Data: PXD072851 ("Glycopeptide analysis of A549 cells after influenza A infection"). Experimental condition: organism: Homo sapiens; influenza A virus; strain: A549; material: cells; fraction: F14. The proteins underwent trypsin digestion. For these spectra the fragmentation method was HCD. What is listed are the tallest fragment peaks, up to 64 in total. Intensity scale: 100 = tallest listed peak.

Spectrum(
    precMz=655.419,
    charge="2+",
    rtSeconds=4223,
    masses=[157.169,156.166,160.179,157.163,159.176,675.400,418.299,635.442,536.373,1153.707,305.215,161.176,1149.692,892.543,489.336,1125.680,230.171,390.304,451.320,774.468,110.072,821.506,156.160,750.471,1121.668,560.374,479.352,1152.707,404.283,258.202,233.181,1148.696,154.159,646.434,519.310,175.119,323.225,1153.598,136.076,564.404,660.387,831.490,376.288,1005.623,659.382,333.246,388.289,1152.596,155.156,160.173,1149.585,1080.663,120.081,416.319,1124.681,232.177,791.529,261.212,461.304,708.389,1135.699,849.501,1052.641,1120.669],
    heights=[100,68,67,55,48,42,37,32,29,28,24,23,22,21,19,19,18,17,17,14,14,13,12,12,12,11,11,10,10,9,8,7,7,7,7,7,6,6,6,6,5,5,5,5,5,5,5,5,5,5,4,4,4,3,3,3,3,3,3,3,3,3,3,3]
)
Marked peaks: tag ion (305.215), a1 (390.304), b1 (418.299), y1 (451.320), b2 (489.336), b3 (560.374), y2 (564.404), y3 (635.442), b4 (675.400), y4 (750.471), y5 (821.506), y6 (892.543)
Proposed peptides:
- [TMTpro]-LAADALK[TMTpro] | 0.60
- [TMTpro]-ALADALK[TMTpro] | 0.15
- something else | 0.25
The peaks leave doubt about the order of one residue pair.
Precursor neutral mass: 1308.823 Da